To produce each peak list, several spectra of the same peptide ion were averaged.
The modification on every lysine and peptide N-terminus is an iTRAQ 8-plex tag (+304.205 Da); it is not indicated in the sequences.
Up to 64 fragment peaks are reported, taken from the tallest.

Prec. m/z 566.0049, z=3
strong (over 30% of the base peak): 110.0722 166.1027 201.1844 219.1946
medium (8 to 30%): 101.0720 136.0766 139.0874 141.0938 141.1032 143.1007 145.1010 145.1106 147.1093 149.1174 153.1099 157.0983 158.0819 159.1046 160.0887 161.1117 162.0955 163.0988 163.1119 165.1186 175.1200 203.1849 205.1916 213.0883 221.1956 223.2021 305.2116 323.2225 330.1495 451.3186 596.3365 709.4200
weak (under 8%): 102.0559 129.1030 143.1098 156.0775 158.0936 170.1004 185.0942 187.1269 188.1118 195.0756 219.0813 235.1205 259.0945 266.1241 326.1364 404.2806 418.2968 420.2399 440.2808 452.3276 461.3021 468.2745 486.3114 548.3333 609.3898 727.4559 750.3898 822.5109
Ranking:
* YQLIHQGTK (99%)
Monoisotopic mass: 1694.9929 Da
Bond coverage: 6 of 8
Source protein: Glucose-6-phosphate isomerase (pgi, P0A6T1)
Location: 389-397
Taxon: Escherichia coli
Stretches of unproven order: H5-Q6, G7-T8
Fragment annotation: 101.0720: immonium Q | 110.0722: immonium H | 136.0766: immonium Y | 305.2116: tag ion | 440.2808: a1 | 451.3186: y1 | 452.3276: y1 isotope | 468.2745: b1 | 596.3365: b2 | 609.3898: y3 | 709.4200: b3 | 822.5109: b4

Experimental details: Sample source (organism): Escherichia coli. Peptides were fragmented with HCD.